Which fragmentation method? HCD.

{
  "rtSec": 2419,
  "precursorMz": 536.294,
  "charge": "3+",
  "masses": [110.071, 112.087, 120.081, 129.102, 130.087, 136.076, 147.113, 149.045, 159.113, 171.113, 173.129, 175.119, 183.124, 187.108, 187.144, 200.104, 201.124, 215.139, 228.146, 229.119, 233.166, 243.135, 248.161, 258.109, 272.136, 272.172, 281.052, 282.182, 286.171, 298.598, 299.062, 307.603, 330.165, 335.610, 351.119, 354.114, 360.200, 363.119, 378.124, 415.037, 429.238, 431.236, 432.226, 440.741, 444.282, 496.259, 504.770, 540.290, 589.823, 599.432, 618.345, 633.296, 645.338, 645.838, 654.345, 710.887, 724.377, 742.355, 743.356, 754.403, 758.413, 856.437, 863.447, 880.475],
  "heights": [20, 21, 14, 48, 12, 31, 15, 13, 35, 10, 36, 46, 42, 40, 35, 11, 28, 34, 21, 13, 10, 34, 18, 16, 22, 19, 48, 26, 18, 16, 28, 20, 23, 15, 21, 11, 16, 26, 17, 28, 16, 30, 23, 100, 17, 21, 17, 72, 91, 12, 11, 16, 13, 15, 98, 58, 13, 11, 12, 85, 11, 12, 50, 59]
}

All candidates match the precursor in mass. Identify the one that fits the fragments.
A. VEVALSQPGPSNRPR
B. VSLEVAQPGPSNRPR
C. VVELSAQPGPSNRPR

Chosen: B (VSLEVAQPGPSNRPR). Matched b and y ions stand at 7 for A, 12 for B and 7 for C.

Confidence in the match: high
Fragment ions: 440.741 y8^2 | 654.345 y12^2 | 589.823 y11^2 | 754.403 y14^2 | 540.290 y10^2 | 880.475 y8 | 710.887 y13^2 | 175.119 y1 | 187.108 b2 | 173.129 internal-SL-CO | 159.113 a2 | 215.139 internal-LE-CO | 243.135 internal-LE | 201.124 internal-SL | 282.182 b3-H2O | 330.165 internal-SLE | 432.226 y8-NH3^2 | 112.087 Imm-R-NH3 | 496.259 y9-NH3^2 | 272.172 y2 | 504.770 y9^2 | 429.238 b4 | 645.838 y12-H2O^2 isotope | 645.338 y12-H2O^2 | 229.119 internal-EV | 200.104 internal-AQ | 171.113 internal-VA